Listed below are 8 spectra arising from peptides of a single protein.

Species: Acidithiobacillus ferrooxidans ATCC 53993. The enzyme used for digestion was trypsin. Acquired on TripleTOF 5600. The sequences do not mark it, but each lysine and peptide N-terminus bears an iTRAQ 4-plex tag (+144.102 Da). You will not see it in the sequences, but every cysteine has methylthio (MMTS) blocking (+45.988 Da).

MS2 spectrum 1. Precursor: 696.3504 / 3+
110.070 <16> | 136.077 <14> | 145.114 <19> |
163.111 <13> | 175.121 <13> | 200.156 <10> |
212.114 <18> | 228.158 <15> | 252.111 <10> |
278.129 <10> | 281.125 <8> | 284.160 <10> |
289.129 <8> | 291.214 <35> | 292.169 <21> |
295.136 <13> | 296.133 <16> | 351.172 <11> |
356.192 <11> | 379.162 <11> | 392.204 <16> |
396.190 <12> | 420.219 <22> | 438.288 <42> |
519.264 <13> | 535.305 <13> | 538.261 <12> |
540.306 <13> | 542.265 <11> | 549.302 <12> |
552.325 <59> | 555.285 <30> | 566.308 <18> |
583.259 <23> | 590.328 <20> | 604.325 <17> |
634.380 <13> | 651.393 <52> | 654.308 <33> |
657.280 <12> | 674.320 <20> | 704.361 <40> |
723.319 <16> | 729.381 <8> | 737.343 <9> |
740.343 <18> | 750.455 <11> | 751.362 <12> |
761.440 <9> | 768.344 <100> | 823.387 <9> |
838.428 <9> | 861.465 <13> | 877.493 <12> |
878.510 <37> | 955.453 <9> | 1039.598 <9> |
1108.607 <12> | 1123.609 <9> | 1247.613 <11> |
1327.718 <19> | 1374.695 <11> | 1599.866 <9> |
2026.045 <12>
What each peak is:
y1 291.21
y2 438.29
y3 552.33
y4 651.39
y5 750.46
y7 878.51
y9 1108.61
b3 583.26
b4 654.31
b5 768.34
y3-NH3 535.31
y4-NH3 634.38
b3-CH4SO 519.26
a2 392.20
immonium Y 136.08
Matches: {"M[Oxidation]QYANPNTEGAVVNFK": "almost certain, 99%"}

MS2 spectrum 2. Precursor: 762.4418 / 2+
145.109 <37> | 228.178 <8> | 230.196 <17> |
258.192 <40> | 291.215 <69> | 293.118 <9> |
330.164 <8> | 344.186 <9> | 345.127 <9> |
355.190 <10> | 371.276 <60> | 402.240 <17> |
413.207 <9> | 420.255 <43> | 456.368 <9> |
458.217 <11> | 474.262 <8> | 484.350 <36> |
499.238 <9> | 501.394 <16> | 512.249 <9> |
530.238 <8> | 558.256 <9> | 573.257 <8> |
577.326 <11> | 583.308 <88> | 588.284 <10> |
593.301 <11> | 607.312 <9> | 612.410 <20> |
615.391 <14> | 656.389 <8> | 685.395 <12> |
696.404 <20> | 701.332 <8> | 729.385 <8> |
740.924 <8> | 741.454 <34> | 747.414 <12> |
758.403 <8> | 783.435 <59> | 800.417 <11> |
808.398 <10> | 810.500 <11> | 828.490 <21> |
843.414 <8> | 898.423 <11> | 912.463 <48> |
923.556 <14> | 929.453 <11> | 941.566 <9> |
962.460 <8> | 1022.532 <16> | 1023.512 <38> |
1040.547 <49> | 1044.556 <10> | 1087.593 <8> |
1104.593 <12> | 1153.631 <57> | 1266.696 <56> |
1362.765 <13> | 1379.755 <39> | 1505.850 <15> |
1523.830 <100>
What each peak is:
y1 291.22
y2 420.26
y3 583.31
y4 696.40
y5 783.44
y6 912.46
y7 1040.55
y8 1153.63
y9 1266.70
b1 258.19
b2 371.28
b3 484.35
b4 612.41
b5 741.45
b6 828.49
b7 941.57
y2-H2O 402.24
y7-H2O 1022.53
y7-NH3 1023.51
y7-NH3(2+) 512.25
b6-H2O 810.50
b7-H2O 923.56
b8-NH3 1087.59
a1 230.20
a3 456.37
internal ESI 330.16
tag ion 145.11
Matches: {"LLIQESIYEK": "almost certain, 99%"}

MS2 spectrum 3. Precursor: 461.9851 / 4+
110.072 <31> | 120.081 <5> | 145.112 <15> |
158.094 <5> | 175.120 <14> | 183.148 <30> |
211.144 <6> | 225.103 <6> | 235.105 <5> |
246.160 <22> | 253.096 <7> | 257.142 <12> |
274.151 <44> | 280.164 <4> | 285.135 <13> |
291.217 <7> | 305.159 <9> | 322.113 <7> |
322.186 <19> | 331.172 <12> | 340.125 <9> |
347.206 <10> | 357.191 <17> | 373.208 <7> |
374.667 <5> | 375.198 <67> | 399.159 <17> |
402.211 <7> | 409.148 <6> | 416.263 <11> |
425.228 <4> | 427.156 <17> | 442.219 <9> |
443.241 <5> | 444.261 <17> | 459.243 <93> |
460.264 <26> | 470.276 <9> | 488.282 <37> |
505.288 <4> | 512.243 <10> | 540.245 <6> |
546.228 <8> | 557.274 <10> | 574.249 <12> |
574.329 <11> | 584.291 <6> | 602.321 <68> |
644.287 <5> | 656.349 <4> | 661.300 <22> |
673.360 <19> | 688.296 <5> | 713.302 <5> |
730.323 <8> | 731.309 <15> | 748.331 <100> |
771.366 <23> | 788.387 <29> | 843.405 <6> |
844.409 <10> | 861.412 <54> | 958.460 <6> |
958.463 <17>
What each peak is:
y1 175.12
y2 322.19
y3 459.24
y5 661.30
y6 748.33
y6(2+) 374.67
y7 861.41
y8 958.46
b1 274.15
b2 375.20
b3 488.28
b4 602.32
b5 673.36
b6 788.39
y1-NH3 158.09
y2-NH3 305.16
y3-NH3 442.22
y6-H2O 730.32
y6-NH3 731.31
y7-H2O 843.41
b2-H2O 357.19
b3-H2O 470.28
b6-NH3 771.37
a1 246.16
a2 347.21
a4 574.33
internal PL-CO 183.15
internal PL 211.14
internal HF 285.14
internal SDH-H2O 322.11
internal SDH 340.13
internal SSDH 427.16
immonium H 110.07
immonium F 120.08
Matches: {"ETLNADVPLSSDHFR": "almost certain, 99%"}

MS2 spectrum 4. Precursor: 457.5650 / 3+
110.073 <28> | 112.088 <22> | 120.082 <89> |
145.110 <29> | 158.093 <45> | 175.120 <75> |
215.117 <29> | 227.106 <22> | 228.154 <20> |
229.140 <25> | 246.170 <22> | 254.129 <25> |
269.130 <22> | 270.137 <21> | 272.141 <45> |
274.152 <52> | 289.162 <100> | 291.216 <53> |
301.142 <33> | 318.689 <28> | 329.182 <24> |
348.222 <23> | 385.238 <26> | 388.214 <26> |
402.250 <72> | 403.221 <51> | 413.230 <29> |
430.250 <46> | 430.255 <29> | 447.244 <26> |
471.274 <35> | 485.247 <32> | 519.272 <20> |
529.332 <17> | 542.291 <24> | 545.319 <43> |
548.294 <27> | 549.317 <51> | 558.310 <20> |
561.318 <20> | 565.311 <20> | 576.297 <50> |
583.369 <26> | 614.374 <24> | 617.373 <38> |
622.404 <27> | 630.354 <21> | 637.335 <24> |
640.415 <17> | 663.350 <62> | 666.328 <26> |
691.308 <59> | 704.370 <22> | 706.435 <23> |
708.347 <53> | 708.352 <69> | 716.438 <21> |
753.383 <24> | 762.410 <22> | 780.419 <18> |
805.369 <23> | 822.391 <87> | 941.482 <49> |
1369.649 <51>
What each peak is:
y1 175.12
y3 289.16
y4 402.25
y5 549.32
y6 663.35
b1 274.15
b2 430.26
b4 708.35
b5 822.39
y1-NH3 158.09
y2-NH3 215.12
b2-NH3 413.23
b3-NH3 576.30
b4-NH3 691.31
b5-NH3 805.37
immonium R-NH3 112.09
immonium F 120.08
tag ion 145.11
Matches: {"ERYDNFIGGR": "almost certain, 99%"}

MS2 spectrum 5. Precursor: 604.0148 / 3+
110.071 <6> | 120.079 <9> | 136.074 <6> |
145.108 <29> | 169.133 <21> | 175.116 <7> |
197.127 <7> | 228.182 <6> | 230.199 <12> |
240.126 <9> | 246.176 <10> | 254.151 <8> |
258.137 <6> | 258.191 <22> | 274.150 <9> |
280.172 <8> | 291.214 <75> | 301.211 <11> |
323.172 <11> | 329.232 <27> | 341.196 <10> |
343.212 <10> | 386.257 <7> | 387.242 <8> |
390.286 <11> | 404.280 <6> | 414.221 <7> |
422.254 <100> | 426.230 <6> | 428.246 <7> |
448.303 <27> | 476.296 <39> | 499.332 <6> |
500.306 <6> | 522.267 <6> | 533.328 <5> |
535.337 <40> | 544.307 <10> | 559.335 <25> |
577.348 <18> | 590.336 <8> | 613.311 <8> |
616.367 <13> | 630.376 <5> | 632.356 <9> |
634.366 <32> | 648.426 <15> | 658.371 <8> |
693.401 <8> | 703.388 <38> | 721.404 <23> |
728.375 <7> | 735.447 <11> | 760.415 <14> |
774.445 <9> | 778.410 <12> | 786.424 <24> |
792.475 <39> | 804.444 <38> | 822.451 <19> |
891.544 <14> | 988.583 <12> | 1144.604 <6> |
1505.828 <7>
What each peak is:
y1 291.21
y2 422.25
y3 535.34
y4 648.43
y5 735.45
y6 792.48
y7 891.54
y8 988.58
b1 258.19
b2 329.23
b3 476.30
b4 577.35
b5 634.37
b6 721.40
b7 822.45
b4-H2O 559.34
b5-H2O 616.37
b6-H2O 703.39
b7-H2O 804.44
b11-H2O 1144.60
a1 230.20
a3 448.30
a6 693.40
internal PV-CO 169.13
internal PV 197.13
internal PVG 254.15
immonium F 120.08
tag ion 145.11
Matches: {"IAFTGSTPVGSLIMK": "almost certain, 99%"}

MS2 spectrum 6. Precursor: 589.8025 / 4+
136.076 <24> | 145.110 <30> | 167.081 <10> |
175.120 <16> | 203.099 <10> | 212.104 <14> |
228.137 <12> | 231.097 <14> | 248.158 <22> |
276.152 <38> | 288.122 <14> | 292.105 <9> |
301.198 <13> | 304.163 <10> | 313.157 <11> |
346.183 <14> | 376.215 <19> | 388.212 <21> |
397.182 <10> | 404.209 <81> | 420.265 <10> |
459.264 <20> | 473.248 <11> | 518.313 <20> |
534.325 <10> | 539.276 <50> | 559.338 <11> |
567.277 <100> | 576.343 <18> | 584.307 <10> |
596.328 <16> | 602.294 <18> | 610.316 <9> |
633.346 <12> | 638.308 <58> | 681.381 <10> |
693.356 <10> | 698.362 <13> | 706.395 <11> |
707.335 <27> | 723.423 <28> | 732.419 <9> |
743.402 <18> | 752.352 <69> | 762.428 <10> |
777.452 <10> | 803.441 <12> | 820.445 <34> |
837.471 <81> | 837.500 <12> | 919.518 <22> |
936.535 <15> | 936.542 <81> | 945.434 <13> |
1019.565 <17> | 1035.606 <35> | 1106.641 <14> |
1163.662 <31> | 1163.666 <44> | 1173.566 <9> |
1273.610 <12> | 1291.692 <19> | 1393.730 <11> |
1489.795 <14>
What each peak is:
y1 175.12
y2 304.16
y4 723.42
y5 837.47
y6 936.54
y7 1035.61
y7(2+) 518.31
y8 1106.64
y9 1163.67
y11 1393.73
b1 276.15
b2 404.21
b3 567.28
b4 638.31
b5 752.35
y3-NH3 559.34
y4-NH3 706.40
y5-NH3 820.45
y6-NH3 919.52
y12-H2O 1489.80
b7-H2O 945.43
a1 248.16
a2 376.22
a3 539.28
a4 610.32
internal NP 212.10
internal TE 231.10
internal ANPN 397.18
immonium Y 136.08
tag ion 145.11
Matches: {"MQYANPNTEGAVVNFKER": "almost certain, 99%"}

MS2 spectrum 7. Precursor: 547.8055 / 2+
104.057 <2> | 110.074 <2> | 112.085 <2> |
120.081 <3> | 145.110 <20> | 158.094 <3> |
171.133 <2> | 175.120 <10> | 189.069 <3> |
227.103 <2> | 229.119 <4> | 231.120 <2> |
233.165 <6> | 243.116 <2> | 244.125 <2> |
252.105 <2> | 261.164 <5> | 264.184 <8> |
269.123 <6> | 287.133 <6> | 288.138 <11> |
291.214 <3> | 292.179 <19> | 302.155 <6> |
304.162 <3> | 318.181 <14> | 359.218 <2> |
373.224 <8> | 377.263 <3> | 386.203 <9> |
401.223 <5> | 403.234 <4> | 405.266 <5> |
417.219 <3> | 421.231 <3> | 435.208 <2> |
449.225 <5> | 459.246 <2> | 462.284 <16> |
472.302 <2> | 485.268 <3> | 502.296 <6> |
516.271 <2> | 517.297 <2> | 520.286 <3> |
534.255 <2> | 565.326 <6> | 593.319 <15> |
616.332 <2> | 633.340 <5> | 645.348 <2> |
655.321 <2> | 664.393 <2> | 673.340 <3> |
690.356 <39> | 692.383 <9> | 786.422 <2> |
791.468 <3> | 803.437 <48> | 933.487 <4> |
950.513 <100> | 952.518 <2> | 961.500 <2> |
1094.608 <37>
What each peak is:
y1 175.12
y2 304.16
y3 403.23
y4 502.30
y5 633.34
y6 690.36
y7 803.44
b1 292.18
b2 405.27
b3 462.28
b4 593.32
b5 692.38
b6 791.47
y1-NH3 158.09
y2-NH3 287.13
y3-NH3 386.20
y4-NH3 485.27
y6-NH3 673.34
y7-NH3 786.42
a1 264.18
a2 377.26
a4 565.33
internal GM 189.07
internal VE 229.12
internal GMV 288.14
internal IGM 302.16
internal IGMV 401.22
immonium R-NH3 112.09
immonium F 120.08
tag ion 145.11
Matches: {"FIGMVVER": "almost certain, 99%"}

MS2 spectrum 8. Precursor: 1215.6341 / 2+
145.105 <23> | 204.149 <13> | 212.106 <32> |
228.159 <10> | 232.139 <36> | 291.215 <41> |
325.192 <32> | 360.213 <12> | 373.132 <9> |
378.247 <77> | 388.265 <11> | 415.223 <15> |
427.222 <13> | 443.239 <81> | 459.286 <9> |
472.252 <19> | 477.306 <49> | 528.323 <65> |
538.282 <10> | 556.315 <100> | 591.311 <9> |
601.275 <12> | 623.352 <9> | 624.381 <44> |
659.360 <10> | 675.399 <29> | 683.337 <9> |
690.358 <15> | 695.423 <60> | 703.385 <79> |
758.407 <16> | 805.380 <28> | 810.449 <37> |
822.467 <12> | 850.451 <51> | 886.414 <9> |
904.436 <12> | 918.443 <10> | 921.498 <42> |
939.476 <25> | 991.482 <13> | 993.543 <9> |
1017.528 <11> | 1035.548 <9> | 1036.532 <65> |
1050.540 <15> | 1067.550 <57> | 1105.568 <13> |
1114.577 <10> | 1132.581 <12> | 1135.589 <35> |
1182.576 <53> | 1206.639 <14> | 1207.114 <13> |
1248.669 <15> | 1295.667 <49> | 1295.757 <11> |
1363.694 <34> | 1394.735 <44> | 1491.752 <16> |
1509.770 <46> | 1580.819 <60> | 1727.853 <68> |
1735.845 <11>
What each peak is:
y1 291.22
y2 378.25
y3 477.31
y4 624.38
y5 695.42
y6 810.45
y7 939.48
y8 1067.55
y9 1182.58
y10 1295.67
y11 1394.74
y12 1509.77
y13 1580.82
y14 1727.85
b1 232.14
b3 443.24
b4 556.32
b5 703.39
b6 850.45
b7 921.50
b8 1036.53
b9 1135.59
b10 1248.67
b11 1363.69
b12 1491.75
b14 1735.85
y8-NH3 1050.54
a1 204.15
a4 528.32
a5 675.40
a6 822.47
prec-H2O(2+) 1206.64
prec-NH3(2+) 1207.11
internal DQE 373.13
internal PNIF 472.25
internal PNIFFA 690.36
Matches: {"SPNIFFADVLDQEDAFVSK": "almost certain, 99%"}

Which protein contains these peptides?
Aldehyde dehydrogenase (DN052_15155, A0A2W1KBF7).

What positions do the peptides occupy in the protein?
MQYANPNTEGAVVNFK (1-16), MQYANPNTEGAVVNFKER (1-18), ERYDNFIGGR (17-26), ETLNADVPLSSDHFR (112-126), IAFTGSTPVGSLIMK (236-250), SPNIFFADVLDQEDAFVSK (267-285), LLIQESIYEK (307-316), FIGMVVER (317-324).

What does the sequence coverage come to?
93 of 506 residues, which is 18%.